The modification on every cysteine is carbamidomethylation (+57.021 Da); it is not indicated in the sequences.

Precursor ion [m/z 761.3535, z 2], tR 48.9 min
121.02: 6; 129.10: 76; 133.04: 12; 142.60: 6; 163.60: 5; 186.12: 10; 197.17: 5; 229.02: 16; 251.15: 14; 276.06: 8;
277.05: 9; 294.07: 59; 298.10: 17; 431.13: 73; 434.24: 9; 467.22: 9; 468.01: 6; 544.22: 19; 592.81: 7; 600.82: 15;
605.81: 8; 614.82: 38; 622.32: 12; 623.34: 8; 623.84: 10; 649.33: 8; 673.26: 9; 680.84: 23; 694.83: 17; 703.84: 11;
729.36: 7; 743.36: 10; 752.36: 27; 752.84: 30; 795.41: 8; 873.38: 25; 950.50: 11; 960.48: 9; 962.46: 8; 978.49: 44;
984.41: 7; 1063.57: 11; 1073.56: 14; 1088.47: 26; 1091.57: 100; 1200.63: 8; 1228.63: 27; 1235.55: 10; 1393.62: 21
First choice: KGTFSQLSELHCD
Conf.: 0.99
Competing matches: -
Precursor error: -0.3 ppm | Intensity explained: 68% | Bonds covered: 10 of 12 | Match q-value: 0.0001 | Species: Homo sapiens | Observed mass: 1520.692 Da | Order not fixed by the main ion series: S5-Q6, L7-S8
Peak assignments: 294.07 -> y2 +CD | 431.13 -> y3 +H | 544.22 -> y4 +L | 673.26 -> y5 +E | 873.38 -> y7 +LS | 1088.47 -> y9 +SQ | 1235.55 -> y10 +F | 1393.62 -> y12 +GT | 186.12 -> b2 +KG | 434.24 -> b4 +TF | 649.33 -> b6 +SQ | 978.49 -> b9 +LSE | 1091.57 -> b10 +L | 1228.63 -> b11 +H | 614.82 -> b11 2+ | 694.83 -> b12 2+ +C | 276.06 -> y2-H2O | 984.41 -> y8-NH3 | 960.48 -> b9-H2O | 1073.56 -> b10-H2O | 605.81 -> b11-H2O 2+ | 1063.57 -> a10 | 752.84 -> p-NH3 2+ | 251.15 -> int. LH | 298.10 -> int. HC | 467.22 -> int. SELH | 133.04 -> imm. C(cam)

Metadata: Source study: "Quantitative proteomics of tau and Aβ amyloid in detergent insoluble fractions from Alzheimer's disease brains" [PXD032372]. Biological source: Homo sapiens. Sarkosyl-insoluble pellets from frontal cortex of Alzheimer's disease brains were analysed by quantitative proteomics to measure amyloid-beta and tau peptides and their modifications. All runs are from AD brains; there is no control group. The proteins had been digested by Lys-N. Mass spectrometer Orbitrap Eclipse, fragmentation HCD.